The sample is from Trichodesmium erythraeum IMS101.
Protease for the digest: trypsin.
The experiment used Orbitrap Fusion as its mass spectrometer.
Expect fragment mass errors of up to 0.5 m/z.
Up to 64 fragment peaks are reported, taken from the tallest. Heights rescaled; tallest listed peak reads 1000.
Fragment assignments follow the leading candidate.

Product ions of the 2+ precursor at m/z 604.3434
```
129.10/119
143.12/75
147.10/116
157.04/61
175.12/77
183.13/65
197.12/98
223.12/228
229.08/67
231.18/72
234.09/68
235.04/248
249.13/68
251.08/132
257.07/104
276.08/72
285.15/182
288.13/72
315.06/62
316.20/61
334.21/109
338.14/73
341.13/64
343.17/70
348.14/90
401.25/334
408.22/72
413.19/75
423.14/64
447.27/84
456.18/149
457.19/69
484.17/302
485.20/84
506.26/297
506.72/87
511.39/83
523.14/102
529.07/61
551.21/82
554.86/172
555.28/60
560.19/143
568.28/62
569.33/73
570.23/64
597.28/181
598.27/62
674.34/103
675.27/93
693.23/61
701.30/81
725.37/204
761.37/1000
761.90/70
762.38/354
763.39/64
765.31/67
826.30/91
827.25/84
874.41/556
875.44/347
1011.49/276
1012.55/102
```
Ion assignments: y1 +R at 175.12 | y2 +L at 288.13 | y3 +I at 401.25 | y7 at 761.37 | y8 +I at 874.41 | y9 +H at 1011.49 | y9++ at 506.72 | y10++ +P at 554.86 | b2 +VP at 197.12 | b3 +H at 334.21 | b4 +I at 447.27 | y1-H2O at 157.04 | y5-H2O at 555.28 | y6 or b7-H2O at 674.34 | y8 iso1 at 875.44 | y9 iso1 at 1012.55
Peptide: VPHISTGDILR
Confidence: high, 99%
Other possibilities: none found
Formula: C53H90N16O16
Calculated monoisotopic mass: 1206.6721 Da
Precursor mass error: +0.1 ppm
Share of listed intensity explained: 40%
Backbone bonds with an ion: 7 of 10
Source protein: Adenylate kinase (adk, Q110C6)
Neutral mass: 1206.672 Da